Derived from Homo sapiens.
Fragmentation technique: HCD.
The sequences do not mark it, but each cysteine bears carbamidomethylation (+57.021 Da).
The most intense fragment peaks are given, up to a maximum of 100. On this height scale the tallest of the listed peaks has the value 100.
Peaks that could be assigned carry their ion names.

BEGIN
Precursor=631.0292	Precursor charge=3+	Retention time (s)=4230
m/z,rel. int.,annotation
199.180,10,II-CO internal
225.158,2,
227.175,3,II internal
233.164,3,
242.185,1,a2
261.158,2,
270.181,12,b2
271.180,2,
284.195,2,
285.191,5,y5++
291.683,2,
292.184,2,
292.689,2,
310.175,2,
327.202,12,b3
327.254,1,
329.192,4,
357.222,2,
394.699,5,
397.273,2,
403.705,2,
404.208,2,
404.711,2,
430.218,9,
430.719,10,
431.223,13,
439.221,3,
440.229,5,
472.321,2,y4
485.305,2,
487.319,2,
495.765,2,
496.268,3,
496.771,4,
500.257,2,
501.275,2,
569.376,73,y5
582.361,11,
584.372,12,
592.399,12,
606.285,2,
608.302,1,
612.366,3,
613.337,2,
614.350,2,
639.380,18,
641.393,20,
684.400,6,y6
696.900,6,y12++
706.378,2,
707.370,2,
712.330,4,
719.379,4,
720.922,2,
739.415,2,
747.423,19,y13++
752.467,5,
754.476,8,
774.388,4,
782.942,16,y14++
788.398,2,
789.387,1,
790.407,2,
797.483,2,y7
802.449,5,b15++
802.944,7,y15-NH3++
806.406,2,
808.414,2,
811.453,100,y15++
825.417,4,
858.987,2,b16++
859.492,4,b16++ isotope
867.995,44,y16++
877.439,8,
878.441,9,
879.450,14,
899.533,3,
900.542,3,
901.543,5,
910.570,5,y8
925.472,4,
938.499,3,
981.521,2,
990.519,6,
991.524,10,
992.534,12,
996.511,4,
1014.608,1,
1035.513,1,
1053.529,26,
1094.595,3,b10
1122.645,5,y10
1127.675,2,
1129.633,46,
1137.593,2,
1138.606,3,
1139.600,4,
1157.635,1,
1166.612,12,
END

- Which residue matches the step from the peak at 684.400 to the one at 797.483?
  The spacing comes out at 113.083. That corresponds to leucine or isoleucine (L/I), residue mass 113.084.

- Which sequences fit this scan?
  1. [Carbamyl]-IIGATNRPDIIDPAILR (0.99)

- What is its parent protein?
  Transitional endoplasmic reticulum ATPase (VCP, P55072), residues 619 to 635.